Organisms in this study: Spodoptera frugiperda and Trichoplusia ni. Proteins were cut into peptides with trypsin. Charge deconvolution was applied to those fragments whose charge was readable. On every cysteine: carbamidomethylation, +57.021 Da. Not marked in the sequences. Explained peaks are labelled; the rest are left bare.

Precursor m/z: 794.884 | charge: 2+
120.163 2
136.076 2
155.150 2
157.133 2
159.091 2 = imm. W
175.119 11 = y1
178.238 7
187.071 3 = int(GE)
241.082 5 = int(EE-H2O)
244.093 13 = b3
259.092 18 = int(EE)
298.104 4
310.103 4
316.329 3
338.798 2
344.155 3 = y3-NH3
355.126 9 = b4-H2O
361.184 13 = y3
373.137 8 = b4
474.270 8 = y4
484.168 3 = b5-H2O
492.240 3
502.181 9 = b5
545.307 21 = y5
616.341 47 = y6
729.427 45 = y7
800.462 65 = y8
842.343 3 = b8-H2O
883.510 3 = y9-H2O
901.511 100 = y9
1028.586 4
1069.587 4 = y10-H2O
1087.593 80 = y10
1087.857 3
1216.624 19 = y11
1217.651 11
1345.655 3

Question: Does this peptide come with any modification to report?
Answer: No reportable modification.

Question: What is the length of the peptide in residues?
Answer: The peptide is 15 residues long.

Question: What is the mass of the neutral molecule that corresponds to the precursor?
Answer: A neutral mass of 1587.753 Da follows from (m/z − 1.00728) × 2.

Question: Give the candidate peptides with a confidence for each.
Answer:
#1 GGEEEWTAIAALGER (confidence 0.99)

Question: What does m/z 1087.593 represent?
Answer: m/z 1087.593, ion y10, the last 10 residues (WTAIAALGER), charge 1+.

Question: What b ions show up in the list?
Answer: b3, b4 and b5.